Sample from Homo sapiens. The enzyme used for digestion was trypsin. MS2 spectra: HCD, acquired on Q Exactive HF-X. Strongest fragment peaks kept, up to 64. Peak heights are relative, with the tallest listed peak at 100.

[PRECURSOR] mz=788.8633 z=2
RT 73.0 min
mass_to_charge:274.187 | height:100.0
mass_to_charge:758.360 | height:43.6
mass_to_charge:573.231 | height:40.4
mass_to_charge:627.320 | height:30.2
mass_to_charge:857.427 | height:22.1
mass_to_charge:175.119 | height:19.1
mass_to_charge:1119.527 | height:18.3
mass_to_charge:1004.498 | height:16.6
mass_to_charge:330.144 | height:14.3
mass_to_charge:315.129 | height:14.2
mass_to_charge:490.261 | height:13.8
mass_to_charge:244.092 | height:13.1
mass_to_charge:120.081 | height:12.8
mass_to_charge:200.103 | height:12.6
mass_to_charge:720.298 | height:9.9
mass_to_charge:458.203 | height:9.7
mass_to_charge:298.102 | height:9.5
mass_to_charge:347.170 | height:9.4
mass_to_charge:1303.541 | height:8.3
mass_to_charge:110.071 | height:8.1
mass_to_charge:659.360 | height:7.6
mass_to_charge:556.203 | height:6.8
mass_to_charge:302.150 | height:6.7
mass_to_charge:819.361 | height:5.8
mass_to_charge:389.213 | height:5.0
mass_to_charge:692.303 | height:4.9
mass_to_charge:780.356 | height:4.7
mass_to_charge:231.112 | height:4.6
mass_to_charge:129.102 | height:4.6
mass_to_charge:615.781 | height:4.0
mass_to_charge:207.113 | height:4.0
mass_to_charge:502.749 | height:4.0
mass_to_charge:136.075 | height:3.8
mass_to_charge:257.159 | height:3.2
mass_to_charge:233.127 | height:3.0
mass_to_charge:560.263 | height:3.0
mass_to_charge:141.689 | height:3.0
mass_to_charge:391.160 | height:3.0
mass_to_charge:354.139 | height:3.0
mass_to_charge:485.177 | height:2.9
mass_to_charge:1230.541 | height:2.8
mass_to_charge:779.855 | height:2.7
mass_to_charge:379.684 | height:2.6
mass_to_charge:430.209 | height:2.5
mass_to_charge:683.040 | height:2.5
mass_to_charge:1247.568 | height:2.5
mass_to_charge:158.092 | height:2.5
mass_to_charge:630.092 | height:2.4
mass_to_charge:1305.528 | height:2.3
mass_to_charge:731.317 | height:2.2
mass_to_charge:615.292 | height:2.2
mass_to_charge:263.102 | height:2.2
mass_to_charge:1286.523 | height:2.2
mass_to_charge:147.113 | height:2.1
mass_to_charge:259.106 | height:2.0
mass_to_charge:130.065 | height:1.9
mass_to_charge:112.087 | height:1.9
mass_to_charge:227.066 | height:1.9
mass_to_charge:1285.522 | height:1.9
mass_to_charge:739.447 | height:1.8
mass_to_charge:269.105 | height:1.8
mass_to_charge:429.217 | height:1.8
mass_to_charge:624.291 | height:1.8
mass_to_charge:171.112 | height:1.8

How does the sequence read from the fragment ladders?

Given a precursor m/z of 788.8633 and a charge of 2+, the neutral mass equals 1575.712 Da.

Starting from water plus a proton (19.018), the y series reads from the C-terminus:
y1 175.119: +156.101 = R
y2 274.187: +99.068 = V
y3 389.213: +115.026 = D
y4 490.261: +101.048 = T
y5 627.320: +137.059 = H
y6 758.360: +131.040 = M
y7 857.427: +99.067 = V
y8 1004.498: +147.071 = F
y9 1119.527: +115.029 = D
y10 1247.568: +128.041 = Q
How far from the last y ion to MH+? 329.15 = an unassigned stretch

Start at 1.007 (a proton) and follow the b series from the N-terminus:
b2 259.106: +258.099 = perhaps E + E
b3 330.144: +71.038 = A
b4 458.203: +128.059 = Q
b5 573.231: +115.028 = D
b6 720.298: +147.067 = F
b7 819.361: +99.063 = V
b? 1303.541: +484.180 = an unassigned stretch
Whole peptide (MH+, less water) minus the last b ion: 255.17 = a gap (could be R + V, in either order)

So far the sequence reads (258.099 Da)AQDFVMHTDVR, with masses in place of the unread parts.

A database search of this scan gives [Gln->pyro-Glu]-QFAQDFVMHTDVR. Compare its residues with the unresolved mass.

258.099 = [Gln->pyro-Glu]-QF (calculated 258.100)
The whole peptide comes to 1575.714 Da, against 1575.712 measured.

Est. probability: 99%
Ions assigned:
274.187	y2
758.360	y6
573.231	b5
627.320	y5
857.427	y7
175.119	y1
1119.527	y9
1004.498	y8
330.144	b3
315.129	internal-AQD
490.261	y4
244.092	internal-QD
120.081	imm(F)
200.103	internal-AQ
720.298	b6
458.203	b4
347.170	internal-FAQ
1303.541	b11
110.071	imm(H)
556.203	b5-NH3
302.150	a3
819.361	b7
389.213	y3
692.303	a6
780.356	p-NH3 2+
231.112	a2
615.781	y10-NH3 2+
502.749	y8 2+
257.159	y2-NH3
560.263	y9 2+
391.160	internal-QDF
354.139	internal-HTD
485.177	internal-MHTD
1230.541	y10-NH3
779.855	p-H2O 2+
379.684	y6 2+
430.209	a4
1247.568	y10
158.092	y1-NH3
615.292	y10-H2O 2+
263.102	internal-DF
1286.523	b11-NH3
259.106	b2
112.087	imm(R-NH3)
1285.522	b11-H2O
269.105	internal-MH
429.217	y7 2+
624.291	y10 2+